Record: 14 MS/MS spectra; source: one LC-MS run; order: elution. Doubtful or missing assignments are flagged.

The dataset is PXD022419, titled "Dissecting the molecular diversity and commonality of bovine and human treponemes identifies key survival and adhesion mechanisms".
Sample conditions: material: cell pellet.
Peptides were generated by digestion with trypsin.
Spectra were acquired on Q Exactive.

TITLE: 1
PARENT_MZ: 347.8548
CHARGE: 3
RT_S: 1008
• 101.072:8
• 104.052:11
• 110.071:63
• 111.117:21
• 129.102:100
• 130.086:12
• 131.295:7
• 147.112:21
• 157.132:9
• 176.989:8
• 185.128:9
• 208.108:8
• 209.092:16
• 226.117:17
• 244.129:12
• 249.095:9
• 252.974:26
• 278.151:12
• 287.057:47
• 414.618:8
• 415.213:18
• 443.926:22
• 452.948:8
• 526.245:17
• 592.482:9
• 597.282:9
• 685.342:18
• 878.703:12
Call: DKLAAQHMK
Assignment confidence: very high, 99%
Molecular formula: C44H76N14O13S
Theoretical neutral mass: 1040.5437 Da
Matched intensity: 64%
Backbone bonds with an ion: 5 of 8
Residues the ladder does not order: D1-K2, A4-Q6
Peak labels: 101.07 = Imm-Q, 104.05 = Imm-M, 110.07 = Imm-H, 129.10 = y1-H2O, 130.09 = y1-NH3, 147.11 = y1, 157.13 = int. LA-CO, 185.13 = int. LA, 208.11 = y3^2+, 226.12 = b2-H2O, 244.13 = b2, 278.15 = y2, 415.21 = y3, 526.25 = y4-NH3, 597.28 = y5-NH3, 685.34 = y6

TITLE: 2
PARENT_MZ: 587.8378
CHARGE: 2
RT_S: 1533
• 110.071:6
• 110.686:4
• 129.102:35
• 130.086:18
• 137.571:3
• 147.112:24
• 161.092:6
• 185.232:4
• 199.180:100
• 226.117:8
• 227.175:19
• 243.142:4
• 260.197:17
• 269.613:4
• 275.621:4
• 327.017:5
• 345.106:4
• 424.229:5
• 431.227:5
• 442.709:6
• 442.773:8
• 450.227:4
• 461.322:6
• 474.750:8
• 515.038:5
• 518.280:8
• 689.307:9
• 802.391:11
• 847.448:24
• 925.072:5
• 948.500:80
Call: ILTSNKEELK
Assignment confidence: very high, 99%
Molecular formula: C51H91N13O18
Theoretical neutral mass: 1173.6605 Da
Matched intensity: 76%
Backbone bonds with an ion: 5 of 9
Residues the ladder does not order: S4-K6
Peak labels: 129.10 = y1-H2O, 130.09 = y1-NH3, 147.11 = y1, 199.18 = a2, 227.18 = b2, 243.14 = int. NK, 260.20 = y2, 424.23 = y7^2+, 474.75 = y8^2+, 518.28 = y4, 847.45 = y7, 948.50 = y8

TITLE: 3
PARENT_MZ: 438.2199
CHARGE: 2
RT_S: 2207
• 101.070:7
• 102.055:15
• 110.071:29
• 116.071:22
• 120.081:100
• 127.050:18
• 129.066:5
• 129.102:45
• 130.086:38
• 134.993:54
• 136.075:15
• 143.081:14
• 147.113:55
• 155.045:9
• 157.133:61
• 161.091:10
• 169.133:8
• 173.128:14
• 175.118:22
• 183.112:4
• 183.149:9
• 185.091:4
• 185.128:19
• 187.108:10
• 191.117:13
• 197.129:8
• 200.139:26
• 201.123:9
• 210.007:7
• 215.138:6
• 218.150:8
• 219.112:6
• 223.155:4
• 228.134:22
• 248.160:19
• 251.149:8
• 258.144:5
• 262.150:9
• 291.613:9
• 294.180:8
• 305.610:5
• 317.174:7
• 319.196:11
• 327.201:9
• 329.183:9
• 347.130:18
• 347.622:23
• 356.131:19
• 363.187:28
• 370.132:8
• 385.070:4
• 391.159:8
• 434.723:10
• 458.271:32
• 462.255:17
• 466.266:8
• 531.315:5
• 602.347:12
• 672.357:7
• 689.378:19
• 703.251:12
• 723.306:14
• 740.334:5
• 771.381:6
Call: AFM[+15.9949]YTVK
Assignment confidence: moderate, 75%
Peak labels: 120.08 = Imm-F, 129.10 = y1-H2O, 130.09 = y1-NH3, 136.08 = Imm-Y, 147.11 = y1, 191.12 = a2, 219.11 = b2

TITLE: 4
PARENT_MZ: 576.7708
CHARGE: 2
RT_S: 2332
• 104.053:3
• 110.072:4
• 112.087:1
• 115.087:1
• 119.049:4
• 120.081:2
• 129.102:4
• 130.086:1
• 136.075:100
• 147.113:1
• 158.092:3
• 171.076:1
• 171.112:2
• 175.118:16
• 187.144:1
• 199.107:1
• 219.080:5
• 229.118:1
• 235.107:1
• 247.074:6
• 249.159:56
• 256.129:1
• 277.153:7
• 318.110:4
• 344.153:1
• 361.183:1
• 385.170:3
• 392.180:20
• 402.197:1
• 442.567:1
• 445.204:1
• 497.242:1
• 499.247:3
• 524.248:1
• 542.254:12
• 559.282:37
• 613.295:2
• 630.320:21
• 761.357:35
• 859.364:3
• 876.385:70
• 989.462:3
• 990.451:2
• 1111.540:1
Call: YIDMAPTGER
Assignment confidence: very high, 99%
Molecular formula: C49H77N13O17S
Theoretical neutral mass: 1151.5281 Da
Matched intensity: 93%
Backbone bonds with an ion: 7 of 9
Residues the ladder does not order: P6-T7, G8-E9
Peak labels: 104.05 = Imm-M, 112.09 = Imm-R-NH3, 136.08 = Imm-Y, 158.09 = y1-NH3, 171.11 = int. PT-CO, 175.12 = y1, 199.11 = int. PT, 219.08 = int. DM-CO, 229.12 = int. ID, 247.07 = int. DM, 249.16 = a2, 256.13 = int. PTG, 277.15 = b2, 318.11 = int. DMA, 344.15 = y3-NH3, 361.18 = y3, 385.17 = int. PTGE, 392.18 = b3, 445.20 = y4-NH3, 542.25 = y5-NH3, 559.28 = y5, 613.30 = y6-NH3, 630.32 = y6, 761.36 = y7, 859.36 = y8-NH3, 876.39 = y8, 989.46 = y9

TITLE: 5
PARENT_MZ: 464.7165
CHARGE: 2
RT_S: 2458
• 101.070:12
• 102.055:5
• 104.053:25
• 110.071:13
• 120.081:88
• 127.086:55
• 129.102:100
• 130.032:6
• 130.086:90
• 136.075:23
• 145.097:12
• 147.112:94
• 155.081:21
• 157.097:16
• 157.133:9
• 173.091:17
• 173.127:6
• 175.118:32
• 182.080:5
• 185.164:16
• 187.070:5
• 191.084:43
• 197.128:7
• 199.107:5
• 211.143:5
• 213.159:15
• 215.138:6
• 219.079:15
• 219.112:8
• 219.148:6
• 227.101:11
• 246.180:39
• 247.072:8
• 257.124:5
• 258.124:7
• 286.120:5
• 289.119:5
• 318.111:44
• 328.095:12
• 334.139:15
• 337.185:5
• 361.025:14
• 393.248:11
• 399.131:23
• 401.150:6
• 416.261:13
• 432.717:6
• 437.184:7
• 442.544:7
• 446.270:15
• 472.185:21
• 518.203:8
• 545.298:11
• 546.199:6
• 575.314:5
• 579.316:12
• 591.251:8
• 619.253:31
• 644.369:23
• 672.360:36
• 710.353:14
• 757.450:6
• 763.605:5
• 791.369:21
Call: M[+15.9949]AMDAFVK
Assignment confidence: very high, 99%
Molecular formula: C40H65N9O12S2
Theoretical neutral mass: 927.4194 Da
Matched intensity: 56%
Backbone bonds with an ion: 5 of 7
Residues the ladder does not order: M1-A2, D4-A5
Peak labels: 104.05 = Imm-M, 120.08 = Imm-F, 129.10 = y1-H2O, 130.09 = y1-NH3, 147.11 = y1, 155.08 = b2-CH4SO, 191.08 = a2, 219.08 = b2, 246.18 = y2, 286.12 = b3-CH4SO, 318.11 = int. AMD, 334.14 = int. DAF, 393.25 = y3, 401.15 = b4-CH4SO, 432.72 = prec-CH4SO^2+, 472.19 = b5-CH4SO, 579.32 = y5, 619.25 = b6-CH4SO, 710.35 = y6

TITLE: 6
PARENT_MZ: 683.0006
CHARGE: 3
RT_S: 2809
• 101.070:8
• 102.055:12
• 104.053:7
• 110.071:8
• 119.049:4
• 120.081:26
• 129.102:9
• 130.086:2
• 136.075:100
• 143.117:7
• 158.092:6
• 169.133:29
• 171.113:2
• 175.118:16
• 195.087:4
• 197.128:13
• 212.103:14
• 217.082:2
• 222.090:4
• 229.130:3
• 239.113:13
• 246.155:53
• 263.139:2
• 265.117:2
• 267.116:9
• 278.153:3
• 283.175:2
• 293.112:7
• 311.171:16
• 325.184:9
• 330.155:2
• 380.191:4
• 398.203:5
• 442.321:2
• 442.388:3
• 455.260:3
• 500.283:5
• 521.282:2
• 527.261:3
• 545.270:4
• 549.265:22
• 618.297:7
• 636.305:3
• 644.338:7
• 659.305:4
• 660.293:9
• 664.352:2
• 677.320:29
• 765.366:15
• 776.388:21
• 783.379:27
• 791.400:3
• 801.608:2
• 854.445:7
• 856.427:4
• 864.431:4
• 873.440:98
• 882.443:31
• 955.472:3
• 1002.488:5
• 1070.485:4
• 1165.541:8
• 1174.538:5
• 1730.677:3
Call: THPNVSFVYEPVQSTDAR
Assignment confidence: very high, 99%
Molecular formula: C90H135N25O30
Theoretical neutral mass: 2045.9807 Da
Matched intensity: 88%
Backbone bonds with an ion: 12 of 17
Residues the ladder does not order: T1-H2, N4-S6, S14-D16
Peak labels: 101.07 = Imm-Q, 102.06 = Imm-E, 110.07 = Imm-H, 120.08 = Imm-F, 136.08 = Imm-Y, 158.09 = y1-NH3, 169.13 = int. PV-CO, 175.12 = y1, 197.13 = int. PV, 212.10 = int. PN, 217.08 = int. TD, 229.13 = y2-NH3, 239.11 = b2, 246.16 = y2, 263.14 = int. VY, 265.12 = int. YE-CO, 293.11 = int. YE, 311.17 = int. PNV, 325.18 = int. PVQ, 330.16 = y6-H2O^2+, 380.19 = y7-NH3^2+, 398.20 = int. PNVS, 545.27 = int. PNVSF, 549.27 = y5, 618.30 = b6-H2O, 636.31 = b6, 644.34 = int. PNVSFV, 659.31 = y6-H2O, 660.29 = y6-NH3, 677.32 = y6, 765.37 = b7-H2O, 776.39 = y7, 783.38 = b7, 854.45 = a8, 856.43 = y15^2+, 864.43 = b8-H2O, 873.44 = y8, 882.44 = b8, 1002.49 = y9, 1165.54 = y10, 1174.54 = b10

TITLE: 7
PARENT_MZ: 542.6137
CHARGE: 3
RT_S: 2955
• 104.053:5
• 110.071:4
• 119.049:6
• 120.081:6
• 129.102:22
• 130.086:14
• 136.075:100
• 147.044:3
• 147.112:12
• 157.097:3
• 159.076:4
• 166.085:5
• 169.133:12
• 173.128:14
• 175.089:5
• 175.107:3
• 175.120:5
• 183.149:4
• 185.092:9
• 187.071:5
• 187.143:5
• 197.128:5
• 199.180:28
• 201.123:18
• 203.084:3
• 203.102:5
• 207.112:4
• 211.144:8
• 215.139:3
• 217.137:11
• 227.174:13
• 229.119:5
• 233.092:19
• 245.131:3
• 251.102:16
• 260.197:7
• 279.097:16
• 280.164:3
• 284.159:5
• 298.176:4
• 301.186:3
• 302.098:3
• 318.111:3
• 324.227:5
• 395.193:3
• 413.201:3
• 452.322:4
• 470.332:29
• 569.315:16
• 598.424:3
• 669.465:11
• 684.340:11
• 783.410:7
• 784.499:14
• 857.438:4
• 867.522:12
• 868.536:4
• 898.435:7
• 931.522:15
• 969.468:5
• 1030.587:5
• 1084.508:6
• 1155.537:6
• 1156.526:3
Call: IIIMADADVDGSHIR
Assignment confidence: very high, 99%
Molecular formula: C69H116N20O23S
Theoretical neutral mass: 1624.8243 Da
Matched intensity: 19%
Backbone bonds with an ion: 9 of 14
Residues the ladder does not order: I3-M4, G11-I14
Peak labels: 104.05 = Imm-M, 110.07 = Imm-H, 175.12 = y1, 199.18 = a2, 227.17 = b2, 569.32 = y5, 684.34 = y6, 783.41 = y7, 898.44 = y8, 969.47 = y9, 1084.51 = y10, 1155.54 = y11

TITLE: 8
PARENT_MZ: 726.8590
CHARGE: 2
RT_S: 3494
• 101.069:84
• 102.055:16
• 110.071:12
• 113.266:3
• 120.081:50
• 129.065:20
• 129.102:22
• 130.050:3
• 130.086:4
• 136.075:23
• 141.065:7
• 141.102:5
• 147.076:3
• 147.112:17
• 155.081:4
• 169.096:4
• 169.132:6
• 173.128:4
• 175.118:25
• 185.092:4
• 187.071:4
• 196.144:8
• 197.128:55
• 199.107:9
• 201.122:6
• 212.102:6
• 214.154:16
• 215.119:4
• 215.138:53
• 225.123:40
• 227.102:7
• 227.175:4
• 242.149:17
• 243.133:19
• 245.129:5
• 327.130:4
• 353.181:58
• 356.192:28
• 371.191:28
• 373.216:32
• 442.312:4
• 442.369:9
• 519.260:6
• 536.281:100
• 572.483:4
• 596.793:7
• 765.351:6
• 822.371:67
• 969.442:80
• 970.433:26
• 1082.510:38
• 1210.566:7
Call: ELQIFGNDYPTR
Assignment confidence: very high, 99%
Molecular formula: C65H97N17O21
Theoretical neutral mass: 1451.7045 Da
Matched intensity: 75%
Backbone bonds with an ion: 8 of 11
Residues the ladder does not order: E1-L2, N7-D8, P10-T11
Peak labels: 101.07 = Imm-Q, 102.06 = a1, 120.08 = Imm-F, 136.08 = Imm-Y, 175.12 = y1, 199.11 = int. PT, 214.15 = int. LQ-CO, 215.14 = a2, 225.12 = b2-H2O, 242.15 = int. LQ, 243.13 = b2, 353.18 = b3-H2O, 356.19 = y3-NH3, 371.19 = b3, 373.22 = y3, 519.26 = y4-NH3, 536.28 = y4, 596.79 = y10-H2O^2+, 765.35 = y6, 822.37 = y7, 969.44 = y8, 1082.51 = y9, 1210.57 = y10

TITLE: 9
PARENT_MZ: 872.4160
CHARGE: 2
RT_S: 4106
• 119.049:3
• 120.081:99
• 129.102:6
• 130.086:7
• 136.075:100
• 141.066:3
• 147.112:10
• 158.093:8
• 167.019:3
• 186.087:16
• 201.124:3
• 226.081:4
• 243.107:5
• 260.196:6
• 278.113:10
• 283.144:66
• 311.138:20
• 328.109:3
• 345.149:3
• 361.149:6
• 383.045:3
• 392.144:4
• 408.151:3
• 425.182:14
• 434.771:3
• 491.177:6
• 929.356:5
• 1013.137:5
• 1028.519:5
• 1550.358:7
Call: FYNAGYFDETYLLK
Assignment confidence: high, 90%
Molecular formula: C85H114N16O24
Theoretical neutral mass: 1742.8192 Da
Matched intensity: 87%
Backbone bonds with an ion: 5 of 13
Residues the ladder does not order: F1-Y2, A4-Y6, F7-L12
Peak labels: 120.08 = Imm-F, 129.10 = y1-H2O, 130.09 = y1-NH3, 136.08 = Imm-Y, 147.11 = y1, 158.09 = int. NA-CO, 186.09 = int. NA, 243.11 = int. NAG, 260.20 = y2, 278.11 = int. YN, 283.14 = a2, 311.14 = b2, 392.14 = int. FDE, 408.15 = b3-NH3, 425.18 = b3, 1028.52 = y8

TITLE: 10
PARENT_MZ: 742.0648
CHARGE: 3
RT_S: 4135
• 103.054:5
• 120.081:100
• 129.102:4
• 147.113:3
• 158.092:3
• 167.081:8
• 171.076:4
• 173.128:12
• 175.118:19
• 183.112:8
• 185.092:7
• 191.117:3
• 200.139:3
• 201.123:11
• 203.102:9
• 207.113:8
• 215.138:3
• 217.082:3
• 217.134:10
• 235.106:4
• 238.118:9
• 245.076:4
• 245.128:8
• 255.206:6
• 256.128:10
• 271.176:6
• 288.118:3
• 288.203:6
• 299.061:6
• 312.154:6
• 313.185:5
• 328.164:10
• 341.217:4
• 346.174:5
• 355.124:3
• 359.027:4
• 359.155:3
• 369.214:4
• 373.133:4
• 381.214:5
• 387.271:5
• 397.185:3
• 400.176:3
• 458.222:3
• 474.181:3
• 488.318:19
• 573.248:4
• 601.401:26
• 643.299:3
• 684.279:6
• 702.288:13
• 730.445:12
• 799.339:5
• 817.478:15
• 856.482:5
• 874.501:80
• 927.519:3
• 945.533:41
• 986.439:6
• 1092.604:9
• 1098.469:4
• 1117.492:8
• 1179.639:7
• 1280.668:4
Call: ANGVENPTVGLLNIDGVATIEK
Assignment confidence: low, 60%
Peak labels: 129.10 = y1-H2O, 147.11 = y1, 158.09 = a2, 927.52 = y9-H2O, 945.53 = y9
Probable co-eluting peptide: VTEGADEPFTSFAGSEITVIR/3 at m/z 742.70, with 175.12 = y1, 201.12 = b2, 288.20 = y2, 387.27 = y3, 458.22 = b5, 488.32 = y4, 573.25 = b6, 601.40 = y5, 730.45 = y6, 817.48 = y7, 874.50 = y8, 1092.60 = y10, 1179.64 = y11

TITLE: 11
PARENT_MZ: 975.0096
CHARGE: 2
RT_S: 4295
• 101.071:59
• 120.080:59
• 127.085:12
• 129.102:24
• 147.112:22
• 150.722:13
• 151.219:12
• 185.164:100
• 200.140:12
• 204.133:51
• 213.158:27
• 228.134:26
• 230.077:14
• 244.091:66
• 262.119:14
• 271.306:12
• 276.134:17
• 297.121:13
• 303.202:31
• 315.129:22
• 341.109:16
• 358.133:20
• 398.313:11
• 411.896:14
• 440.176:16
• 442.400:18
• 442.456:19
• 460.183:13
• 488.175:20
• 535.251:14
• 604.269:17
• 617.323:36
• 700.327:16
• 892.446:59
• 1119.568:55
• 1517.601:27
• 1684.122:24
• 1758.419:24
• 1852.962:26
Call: VIQDNFINIFQANEVGK
Assignment confidence: high, 90%
Molecular formula: C88H137N23O27
Theoretical neutral mass: 1948.0054 Da
Matched intensity: 69%
Backbone bonds with an ion: 7 of 16
Residues the ladder does not order: V1-I2, Q3-I7, N8-I9, F10-Q11, A12-E14
Peak labels: 101.07 = Imm-Q, 120.08 = Imm-F, 129.10 = y1-H2O, 147.11 = y1, 185.16 = a2, 200.14 = int. IN-CO, 204.13 = y2, 213.16 = b2, 228.13 = int. IN, 230.08 = int. DN, 244.09 = int. QD, 262.12 = int. NF, 276.13 = int. FQ, 303.20 = y3, 315.13 = int. ANE, 358.13 = int. QDN, 617.32 = y6, 700.33 = b6-NH3, 892.45 = y8, 1119.57 = y10

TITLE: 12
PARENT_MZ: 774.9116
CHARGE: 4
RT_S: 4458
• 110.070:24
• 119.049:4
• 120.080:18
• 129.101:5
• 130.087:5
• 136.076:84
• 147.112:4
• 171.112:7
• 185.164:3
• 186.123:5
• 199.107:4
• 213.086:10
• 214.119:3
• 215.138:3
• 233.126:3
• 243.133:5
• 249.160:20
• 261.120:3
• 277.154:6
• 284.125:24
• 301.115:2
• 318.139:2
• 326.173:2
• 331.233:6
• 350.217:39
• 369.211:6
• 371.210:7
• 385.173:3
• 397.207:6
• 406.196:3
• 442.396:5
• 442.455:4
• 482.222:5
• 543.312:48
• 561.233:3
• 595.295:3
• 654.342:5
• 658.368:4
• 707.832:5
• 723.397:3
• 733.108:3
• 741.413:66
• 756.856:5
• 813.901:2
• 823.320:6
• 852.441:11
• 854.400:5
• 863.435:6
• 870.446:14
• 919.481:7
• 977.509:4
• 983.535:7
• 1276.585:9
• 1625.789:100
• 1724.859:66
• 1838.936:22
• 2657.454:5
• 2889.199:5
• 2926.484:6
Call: VIHPDLKPYANDFDVILYLEPTPDAIK
Assignment confidence: high, 90%
Molecular formula: C146H222N32O42
Theoretical neutral mass: 3095.6219 Da
Matched intensity: 83%
Backbone bonds with an ion: 10 of 26
Residues the ladder does not order: V1-H3, P4-D14, L17-Y18, P21-T22, P23-D24, A25-I26
Peak labels: 110.07 = Imm-H, 120.08 = Imm-F, 129.10 = y1-H2O, 130.09 = y1-NH3, 136.08 = Imm-Y, 147.11 = y1, 171.11 = int. PT-CO, 185.16 = a2, 199.11 = int. PT, 213.09 = int. PD, 215.14 = int. LE-CO, 233.13 = int. PY-CO, 243.13 = int. LE, 249.16 = int. LY-CO, 261.12 = int. PY, 277.15 = int. LY, 284.13 = int. PDA, 301.12 = int. AND, 331.23 = y3, 350.22 = b3, 371.21 = y7^2+, 385.17 = int. TPDA, 397.21 = int. PDAI, 406.20 = int. YLE, 482.22 = int. PTPDA, 543.31 = y5, 561.23 = int. PYAND, 723.40 = y7-H2O, 741.41 = y7, 852.44 = y8-H2O, 870.45 = y8, 919.48 = b16^2+, 983.54 = y9, 1625.79 = b14, 1724.86 = b15

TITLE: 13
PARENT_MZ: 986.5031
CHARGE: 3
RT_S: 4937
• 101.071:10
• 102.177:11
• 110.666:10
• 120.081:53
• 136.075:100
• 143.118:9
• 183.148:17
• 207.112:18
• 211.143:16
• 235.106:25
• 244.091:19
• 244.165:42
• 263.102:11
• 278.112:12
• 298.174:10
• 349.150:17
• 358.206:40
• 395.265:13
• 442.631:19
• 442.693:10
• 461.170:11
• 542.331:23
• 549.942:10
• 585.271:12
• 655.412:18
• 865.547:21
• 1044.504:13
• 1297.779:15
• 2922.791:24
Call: AYNEFGIDFVQGYGLTETSPIIALNPK
Assignment confidence: high, 90%
Molecular formula: C137H205N31O42
Theoretical neutral mass: 2956.4858 Da
Matched intensity: 78%
Backbone bonds with an ion: 7 of 26
Residues the ladder does not order: A1-Y2, E4-S19, P20-I21, A23-L24, P26-K27
Peak labels: 101.07 = Imm-Q, 120.08 = Imm-F, 136.08 = Imm-Y, 183.15 = int. PI-CO, 207.11 = a2, 211.14 = int. PI, 235.11 = b2, 244.09 = int. NE, 244.17 = y2, 263.10 = int. DF, 278.11 = int. YN, 298.17 = int. SPI, 349.15 = b3, 358.21 = y3, 395.27 = int. PIIA, 461.17 = b4-NH3, 542.33 = y5, 655.41 = y6, 865.55 = y8

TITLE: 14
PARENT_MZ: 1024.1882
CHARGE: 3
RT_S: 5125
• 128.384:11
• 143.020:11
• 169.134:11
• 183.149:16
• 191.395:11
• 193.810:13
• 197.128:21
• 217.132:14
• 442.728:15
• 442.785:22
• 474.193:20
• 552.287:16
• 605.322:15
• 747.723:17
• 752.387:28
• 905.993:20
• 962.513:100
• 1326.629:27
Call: GAAEEFSAVLHDVPFNDPVIPIFSNVTGK
Assignment confidence: low, 60%
Peak labels: 169.13 = int. VP-CO, 197.13 = int. VP, 605.32 = y6, 752.39 = y7, 962.51 = y9, 1326.63 = b13